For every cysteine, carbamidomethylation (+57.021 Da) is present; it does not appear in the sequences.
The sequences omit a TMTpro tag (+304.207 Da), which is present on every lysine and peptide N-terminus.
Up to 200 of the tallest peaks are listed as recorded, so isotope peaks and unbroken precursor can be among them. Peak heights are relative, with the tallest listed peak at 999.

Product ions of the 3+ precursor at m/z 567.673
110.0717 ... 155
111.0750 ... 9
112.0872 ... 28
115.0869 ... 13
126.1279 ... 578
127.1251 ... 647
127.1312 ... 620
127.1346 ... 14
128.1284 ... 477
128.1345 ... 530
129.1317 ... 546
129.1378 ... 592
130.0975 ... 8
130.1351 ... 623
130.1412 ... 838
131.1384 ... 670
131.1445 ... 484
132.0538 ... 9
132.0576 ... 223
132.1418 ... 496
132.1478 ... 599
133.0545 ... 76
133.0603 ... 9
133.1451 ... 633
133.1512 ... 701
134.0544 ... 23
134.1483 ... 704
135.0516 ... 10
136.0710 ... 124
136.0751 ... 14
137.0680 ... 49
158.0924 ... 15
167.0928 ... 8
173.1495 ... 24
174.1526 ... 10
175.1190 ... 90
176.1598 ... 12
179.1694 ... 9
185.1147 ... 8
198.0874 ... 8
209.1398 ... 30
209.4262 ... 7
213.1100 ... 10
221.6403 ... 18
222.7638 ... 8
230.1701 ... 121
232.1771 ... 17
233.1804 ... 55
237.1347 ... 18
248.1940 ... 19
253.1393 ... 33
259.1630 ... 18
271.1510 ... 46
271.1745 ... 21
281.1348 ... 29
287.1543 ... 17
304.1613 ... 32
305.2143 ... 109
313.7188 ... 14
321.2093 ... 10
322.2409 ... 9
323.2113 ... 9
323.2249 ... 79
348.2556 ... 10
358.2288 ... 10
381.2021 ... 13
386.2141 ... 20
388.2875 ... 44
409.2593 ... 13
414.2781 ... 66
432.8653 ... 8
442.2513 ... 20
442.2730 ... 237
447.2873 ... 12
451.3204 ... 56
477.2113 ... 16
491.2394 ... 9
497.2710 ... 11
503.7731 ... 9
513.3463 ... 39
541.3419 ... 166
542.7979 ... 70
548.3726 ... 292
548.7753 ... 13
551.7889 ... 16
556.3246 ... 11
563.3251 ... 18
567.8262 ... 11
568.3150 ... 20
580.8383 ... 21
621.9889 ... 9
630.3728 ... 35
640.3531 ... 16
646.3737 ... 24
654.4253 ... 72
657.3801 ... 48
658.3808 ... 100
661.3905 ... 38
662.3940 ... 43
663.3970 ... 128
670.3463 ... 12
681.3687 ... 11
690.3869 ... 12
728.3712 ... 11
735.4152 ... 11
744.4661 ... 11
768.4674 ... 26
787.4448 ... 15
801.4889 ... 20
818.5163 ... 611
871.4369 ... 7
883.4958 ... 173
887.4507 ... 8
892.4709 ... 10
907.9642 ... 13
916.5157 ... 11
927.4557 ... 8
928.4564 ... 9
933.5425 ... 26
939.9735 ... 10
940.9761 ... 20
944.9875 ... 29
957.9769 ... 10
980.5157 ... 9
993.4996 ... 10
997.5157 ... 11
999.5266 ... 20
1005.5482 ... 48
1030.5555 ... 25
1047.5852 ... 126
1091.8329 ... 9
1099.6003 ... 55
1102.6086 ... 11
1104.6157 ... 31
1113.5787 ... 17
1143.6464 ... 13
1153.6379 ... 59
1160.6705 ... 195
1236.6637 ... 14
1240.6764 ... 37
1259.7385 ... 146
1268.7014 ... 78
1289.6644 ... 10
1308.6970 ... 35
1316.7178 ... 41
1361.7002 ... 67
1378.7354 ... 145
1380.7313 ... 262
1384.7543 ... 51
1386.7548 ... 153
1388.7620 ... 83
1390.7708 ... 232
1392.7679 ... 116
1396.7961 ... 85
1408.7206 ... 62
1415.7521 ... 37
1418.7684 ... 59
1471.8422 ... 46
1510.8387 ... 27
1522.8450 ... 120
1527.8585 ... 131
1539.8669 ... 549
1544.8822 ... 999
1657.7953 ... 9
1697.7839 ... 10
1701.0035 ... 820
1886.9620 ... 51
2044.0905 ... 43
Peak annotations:
110.0717 imm H
111.0750 imm H 13C
112.0872 imm R-NH3
126.1279 reporter ion
127.1251 reporter ion
127.1312 reporter ion
127.1346 reporter ion
128.1284 reporter ion
128.1345 reporter ion
129.1317 reporter ion
129.1378 reporter ion
130.1351 reporter ion
130.1412 reporter ion
131.1384 reporter ion
131.1445 reporter ion
132.1418 reporter ion
132.1478 reporter ion
133.1451 reporter ion
133.1512 reporter ion
134.1483 reporter ion
221.6403 b1++
271.1510 int GGR
271.1745 b2++
305.2143 tag ion
414.2781 a1
442.2513 b5++
442.2730 b1
451.3204 y1
513.3463 a2
541.3419 b2
548.3726 y2
580.8383 y8++
630.3728 y9++
654.4253 b3
744.4661 y4-NH3
768.4674 b4
801.4889 y5-NH3
818.5163 y5
883.4958 b5
916.5157 y6-NH3
933.5425 y6
980.5157 b7-NH3
1030.5555 y7-NH3
1047.5852 y7
1143.6464 y8-NH3
1153.6379 b8
1160.6705 y8
1259.7385 y9
1701.0035 parent
Match: HVINDGGRPK, probability 99%
Mods: only the fixed ones; Elemental formula: C62[13C]14H127N19[15N]4O20; Neutral mass: 1699.997 Da; Termini: one end was not made by the enzyme; Order taken from the database: G6-R8

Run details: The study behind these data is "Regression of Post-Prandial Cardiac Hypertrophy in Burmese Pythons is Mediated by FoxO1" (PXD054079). Source organism: Python bivittatus. Sample conditions: material: heart ventricle tissue; mixed: pooled feeding timepoints (TMT multiplex). Protease: trypsin. Source instrument: Q Exactive HF-X. The software merged each recognised isotope cluster into one peak at charge 1.